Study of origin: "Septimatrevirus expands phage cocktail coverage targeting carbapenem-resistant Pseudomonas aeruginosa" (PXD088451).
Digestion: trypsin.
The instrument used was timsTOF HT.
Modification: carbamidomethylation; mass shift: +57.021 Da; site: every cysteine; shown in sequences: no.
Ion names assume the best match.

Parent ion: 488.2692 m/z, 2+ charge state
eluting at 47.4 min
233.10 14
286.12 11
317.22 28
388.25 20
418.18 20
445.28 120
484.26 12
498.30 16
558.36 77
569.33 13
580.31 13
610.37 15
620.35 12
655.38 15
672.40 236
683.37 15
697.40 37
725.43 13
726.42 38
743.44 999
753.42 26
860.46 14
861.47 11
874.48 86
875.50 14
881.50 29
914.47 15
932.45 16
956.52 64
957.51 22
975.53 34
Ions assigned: 233.10 b2, 286.12 b3-H2O, 317.22 y3, 388.25 y4, 418.18 b4, 445.28 y5, 558.36 y6, 655.38 y7-NH3, 672.40 y7, 726.42 y8-NH3, 743.44 y8, 874.48 y9, 975.53 precursor
Best match: TMANIGAGLK (confident)
Mass error: +2.0 ppm
Intensity explained: 83%
Backbone bonds with an ion: 7 of 9
Precursor neutral mass: 974.524 Da
Residues the ladder does not order: G8-K10